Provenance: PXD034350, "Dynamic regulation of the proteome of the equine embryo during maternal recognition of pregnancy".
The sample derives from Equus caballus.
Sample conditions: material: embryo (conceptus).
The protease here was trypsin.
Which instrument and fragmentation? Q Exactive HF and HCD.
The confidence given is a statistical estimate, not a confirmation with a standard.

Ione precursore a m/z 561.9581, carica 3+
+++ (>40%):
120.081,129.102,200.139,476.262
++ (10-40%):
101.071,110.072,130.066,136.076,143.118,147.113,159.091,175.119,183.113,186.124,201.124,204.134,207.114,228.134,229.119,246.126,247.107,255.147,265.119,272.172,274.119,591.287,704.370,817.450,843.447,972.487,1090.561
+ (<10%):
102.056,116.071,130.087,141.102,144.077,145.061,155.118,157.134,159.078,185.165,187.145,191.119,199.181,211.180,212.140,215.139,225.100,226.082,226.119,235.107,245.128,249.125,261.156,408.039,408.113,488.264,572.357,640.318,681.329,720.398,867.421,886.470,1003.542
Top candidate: NLTQHSWLLDGFPR (99%)
Chemical formula: C77H114N22O21 | Theoretical neutral mass: 1682.8529 Da | Mass error: -0.2 ppm | Explained intensity: 54% | Backbone bonds with an ion: 9 of 13 | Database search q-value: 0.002 | Precursor neutral mass: 1682.852 Da | Order not fixed by the main ion series: N1-L2, T3-H5, G11-F12
Fragment assignments:
* 175.12 = y1
* 272.17 = y2
* 476.26 = y4
* 591.29 = y5
* 704.37 = y6
* 817.45 = y7
* 1003.54 = y8
* 1090.56 = y9
* 228.13 = b2
* 681.33 = b6
* 867.42 = b7
* 255.15 = y2-NH3
* 200.14 = a2
* 187.15 = int(LT-CO)
* 201.12 = int(LD-CO)
* 215.14 = int(LT)
* 225.10 = int(HS)
* 229.12 = int(LD)
* 245.13 = int(FP)
* 246.13 = int(SW-CO)
* 274.12 = int(SW)
* 101.07 = Q immonium
* 110.07 = H immonium
* 120.08 = F immonium
* 159.09 = W immonium